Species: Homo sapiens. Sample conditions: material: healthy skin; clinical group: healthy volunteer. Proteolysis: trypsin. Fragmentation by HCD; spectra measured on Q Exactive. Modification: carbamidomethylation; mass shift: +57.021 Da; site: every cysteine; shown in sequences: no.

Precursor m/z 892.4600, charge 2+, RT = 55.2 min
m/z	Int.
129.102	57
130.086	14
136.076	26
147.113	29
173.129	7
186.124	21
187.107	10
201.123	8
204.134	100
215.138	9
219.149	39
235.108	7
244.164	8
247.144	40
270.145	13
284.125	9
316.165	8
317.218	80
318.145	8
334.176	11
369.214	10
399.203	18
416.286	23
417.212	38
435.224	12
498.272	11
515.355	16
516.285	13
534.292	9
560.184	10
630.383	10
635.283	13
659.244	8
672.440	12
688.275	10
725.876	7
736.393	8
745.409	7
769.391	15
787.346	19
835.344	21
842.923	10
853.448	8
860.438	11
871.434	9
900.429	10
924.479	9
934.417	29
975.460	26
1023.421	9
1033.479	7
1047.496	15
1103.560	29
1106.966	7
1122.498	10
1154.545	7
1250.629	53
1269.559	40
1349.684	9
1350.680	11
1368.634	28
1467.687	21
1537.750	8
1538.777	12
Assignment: VFSTVFKDDDDVVIGK
Reliability: 99%
Other possibilities: nothing close
Formula: C81H126N18O27
Calculated monoisotopic mass: 1782.9040 Da
Precursor error: +0.8 ppm
Cleavages seen: 15 of 15
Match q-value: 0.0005
Source protein: Actin-related protein 2/3 complex subunit 2 (ARPC2, O15144)
Position in protein: 164-179
Precursor neutral mass: 1782.905 Da
Order taken from the database: none
Peaks accounted for:
y1	147.11
y2	204.13
y3	317.22
y4	416.29
y5	515.36
y6	630.38
y7	745.41
y8	860.44
y9	975.46
y10	1103.56
y11	1250.63
y12	1349.68
y13 2+	725.88
y14 2+	769.39
y15 2+	842.92
b2	247.14
b3	334.18
b4	435.22
b5	534.29
b8	924.48
b10	1154.55
b11	1269.56
b11 2+	635.28
b12	1368.63
b13	1467.69
y1-H2O	129.10
y1-NH3	130.09
y2-H2O	186.12
y2-NH3	187.11
b3-H2O	316.17
b4-H2O	417.21
b5-H2O	516.29
a2	219.15
internal-TV-CO	173.13
internal-TV	201.12
internal-FS	235.11
y12 isotope	1350.68